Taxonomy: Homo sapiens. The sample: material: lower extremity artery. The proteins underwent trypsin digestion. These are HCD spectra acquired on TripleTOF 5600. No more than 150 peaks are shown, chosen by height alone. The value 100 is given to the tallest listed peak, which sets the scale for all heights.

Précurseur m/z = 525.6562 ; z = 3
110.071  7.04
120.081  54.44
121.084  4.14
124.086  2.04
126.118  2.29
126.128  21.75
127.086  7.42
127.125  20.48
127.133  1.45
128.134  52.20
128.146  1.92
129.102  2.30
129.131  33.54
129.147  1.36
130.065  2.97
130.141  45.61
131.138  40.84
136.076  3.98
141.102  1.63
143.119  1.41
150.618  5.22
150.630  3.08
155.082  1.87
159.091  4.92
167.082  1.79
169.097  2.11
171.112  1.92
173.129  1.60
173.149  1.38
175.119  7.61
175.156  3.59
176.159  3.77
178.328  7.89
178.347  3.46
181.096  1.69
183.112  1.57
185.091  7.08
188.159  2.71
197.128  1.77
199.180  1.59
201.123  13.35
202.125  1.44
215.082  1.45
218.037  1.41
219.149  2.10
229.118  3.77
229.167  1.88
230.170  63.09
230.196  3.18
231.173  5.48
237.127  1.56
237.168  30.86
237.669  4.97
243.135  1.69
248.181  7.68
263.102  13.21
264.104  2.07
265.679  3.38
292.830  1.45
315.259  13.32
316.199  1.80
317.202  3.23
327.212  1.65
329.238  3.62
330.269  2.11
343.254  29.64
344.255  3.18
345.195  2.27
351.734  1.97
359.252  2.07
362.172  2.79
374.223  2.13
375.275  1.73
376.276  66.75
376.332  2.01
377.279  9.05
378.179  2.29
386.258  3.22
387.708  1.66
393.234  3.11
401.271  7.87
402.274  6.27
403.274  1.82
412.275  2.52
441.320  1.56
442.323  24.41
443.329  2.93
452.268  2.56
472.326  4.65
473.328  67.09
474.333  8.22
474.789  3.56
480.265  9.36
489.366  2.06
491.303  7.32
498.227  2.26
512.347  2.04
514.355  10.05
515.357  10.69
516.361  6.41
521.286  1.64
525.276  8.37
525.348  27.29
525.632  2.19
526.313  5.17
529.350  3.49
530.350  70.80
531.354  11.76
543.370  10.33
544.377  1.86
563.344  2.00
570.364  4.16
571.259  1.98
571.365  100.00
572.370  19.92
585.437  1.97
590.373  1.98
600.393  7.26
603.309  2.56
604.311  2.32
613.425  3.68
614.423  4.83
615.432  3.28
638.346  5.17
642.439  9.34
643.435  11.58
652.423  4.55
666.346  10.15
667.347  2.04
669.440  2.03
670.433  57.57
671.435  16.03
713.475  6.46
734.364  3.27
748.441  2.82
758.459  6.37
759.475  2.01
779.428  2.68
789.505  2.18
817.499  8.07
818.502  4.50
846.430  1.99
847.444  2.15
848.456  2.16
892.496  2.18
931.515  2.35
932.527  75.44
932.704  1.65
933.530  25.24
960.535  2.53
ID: [+229.1629]-IVEVFDIGPK[+229.1629] (prob. 99%)
PTMs: a TMT 6/10/11-plex tag on the N-terminus and a TMT 6/10/11-plex tag on K10; Elemental formula: C69[13C]8H125N13[15N]2O19; Precursor error: -1.1 ppm; Share of listed intensity explained: 75%; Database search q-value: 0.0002; Organism: Homo sapiens
Fragment matches: y1 376.276; y2 473.328; y2 2+ 237.168; y3 530.350; y3 2+ 265.679; y4 643.435; y5 758.459; b1 343.254; b2 442.323; b3 571.365; b4 670.433; b5 817.499; b6 932.527; y1-NH3 359.252; b4-H2O 652.423; a1 315.259; a3 543.370; a4 642.439; a5 789.505; internal GP-CO 127.086; internal IG-CO 143.119; internal GP 155.082; internal IG 171.112; internal VE-CO 201.123; internal VE 229.118; internal FD 263.102; internal VFD 362.172; imm F 120.081; tag ion 230.170; reporter 126.118; reporter 126.128; reporter 127.125; reporter 127.133; reporter 128.134; reporter 129.131; reporter 130.141; reporter 131.138; imm F iso1 121.084; internal VE-CO iso1 202.125; tag ion iso1 231.173; y2 2+ iso1 237.669; internal FD iso1 264.104; b1 iso1 344.255; y1 iso1 377.279; b2 iso1 443.329; y2 iso1 474.333; y3 iso1 531.354; a3 iso1 544.377; b3 iso1 572.370; b4 iso1 671.435; b5 iso1 818.502; b6 iso1 933.530